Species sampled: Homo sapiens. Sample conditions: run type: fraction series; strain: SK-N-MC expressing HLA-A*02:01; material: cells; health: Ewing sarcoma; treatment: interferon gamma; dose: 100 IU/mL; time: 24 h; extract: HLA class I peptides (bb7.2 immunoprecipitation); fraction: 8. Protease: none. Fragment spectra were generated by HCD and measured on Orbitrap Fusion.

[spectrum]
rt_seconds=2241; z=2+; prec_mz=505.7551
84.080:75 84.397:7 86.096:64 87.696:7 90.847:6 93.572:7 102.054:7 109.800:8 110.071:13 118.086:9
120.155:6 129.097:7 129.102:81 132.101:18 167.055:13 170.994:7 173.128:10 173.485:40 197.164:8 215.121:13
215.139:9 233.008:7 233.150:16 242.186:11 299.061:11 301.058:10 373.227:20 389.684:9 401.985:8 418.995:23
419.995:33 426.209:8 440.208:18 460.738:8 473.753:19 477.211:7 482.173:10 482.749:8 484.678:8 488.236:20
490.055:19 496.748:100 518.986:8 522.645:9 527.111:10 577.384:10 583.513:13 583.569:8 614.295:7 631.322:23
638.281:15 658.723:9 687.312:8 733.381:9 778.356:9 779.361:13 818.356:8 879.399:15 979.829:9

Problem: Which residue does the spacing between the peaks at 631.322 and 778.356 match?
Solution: A residue mass of 147.035, that of methionine (M) with oxidation, matches the observed gap of 147.034.

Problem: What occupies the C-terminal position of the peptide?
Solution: Residue: leucine or isoleucine (L/I).

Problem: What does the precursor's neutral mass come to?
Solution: Neutral mass = 2 × (m/z − 1.00728) = 1009.496 Da.

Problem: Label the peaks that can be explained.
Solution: y1 +L = 132.10; y2 +T = 233.15; y6 = 638.28; b2 +KI = 242.19; b3 +M = 373.23; b6 +SGN = 631.32; b7 +M(ox) = 778.36; b7 2+ = 389.68; b8 +T = 879.40; b8 2+ = 440.21; y2-H2O = 215.14; b6-NH3 = 614.30; precursor-CH4SO 2+ = 473.75; precursor-H2O 2+ = 496.75; imm(K-NH3) = 84.08; imm(L/I) = 86.10

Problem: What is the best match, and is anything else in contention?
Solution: KIMSGNM(ox)TL
Conf.: very high, 99%

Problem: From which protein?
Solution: Protein LZIC (LZIC, Q8WZA0), residues 62 to 70.

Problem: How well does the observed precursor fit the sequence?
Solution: The calculated m/z is 505.7541, so the error is +2.0 ppm.

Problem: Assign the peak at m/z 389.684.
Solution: Peak m/z 389.684 -> b7 2+: the first 7 residues (KIMSGNM), charge 2+.

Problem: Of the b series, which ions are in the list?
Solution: b2, b3, b6, b7 and b8.